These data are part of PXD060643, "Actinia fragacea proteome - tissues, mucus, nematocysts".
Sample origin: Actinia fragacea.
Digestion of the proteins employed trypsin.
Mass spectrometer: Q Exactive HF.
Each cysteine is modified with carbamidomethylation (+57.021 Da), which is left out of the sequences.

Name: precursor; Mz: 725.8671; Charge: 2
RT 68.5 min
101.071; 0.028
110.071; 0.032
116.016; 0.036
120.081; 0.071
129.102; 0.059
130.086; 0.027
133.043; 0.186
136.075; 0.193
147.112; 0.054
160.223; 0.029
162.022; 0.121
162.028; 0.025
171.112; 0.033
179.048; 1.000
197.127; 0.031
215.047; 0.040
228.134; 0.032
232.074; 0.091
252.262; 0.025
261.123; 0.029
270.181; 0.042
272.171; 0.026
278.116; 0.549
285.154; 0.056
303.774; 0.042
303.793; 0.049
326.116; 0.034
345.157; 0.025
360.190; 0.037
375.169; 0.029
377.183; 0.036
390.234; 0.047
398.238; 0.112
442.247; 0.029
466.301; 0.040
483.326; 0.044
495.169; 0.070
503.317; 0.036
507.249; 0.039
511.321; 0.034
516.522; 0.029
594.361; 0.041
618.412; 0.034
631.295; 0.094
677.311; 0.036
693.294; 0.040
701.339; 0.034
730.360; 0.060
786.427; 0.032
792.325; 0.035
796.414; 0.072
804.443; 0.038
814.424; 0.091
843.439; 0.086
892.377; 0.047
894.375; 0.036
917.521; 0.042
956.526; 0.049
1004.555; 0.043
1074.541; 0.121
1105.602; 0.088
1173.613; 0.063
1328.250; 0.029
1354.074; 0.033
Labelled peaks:
179.048,y1 +C
278.116,y2 +V
377.183,y3 +V
171.112,b2 +IG
270.181,b3 +V
398.238,b4 +Q
511.321,b5 +I
814.424,b8 +TDS
1074.541,b10 +PY
1173.613,b11 +V
594.361,b6-H2O
796.414,b8-H2O
483.326,a5
786.427,a8
228.134,int(VQ)
261.123,int(PY)
285.154,int(GVQ)
360.190,int(PYV)
101.071,immonium Q
133.043,immonium C(cam)
136.075,immonium Y
Best candidate: IGVQITDSPYVVC, 0.99
PTMs: only the fixed ones; Elemental formula: C64H103N15O21S; Theoretical neutral mass: 1449.7174 Da; Precursor mass error: +1.6 ppm; Matched intensity: 59%; Backbone bonds with an ion: 8 of 12; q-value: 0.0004; Protein: phosphoenolpyruvate carboxykinase (GTP) (LOC116303070, A0A6P8IMW7); Residues: 178-190; Specificity: one end was not made by the enzyme; Residues whose order the peaks leave open: I1-G2, T6-S8, P9-Y10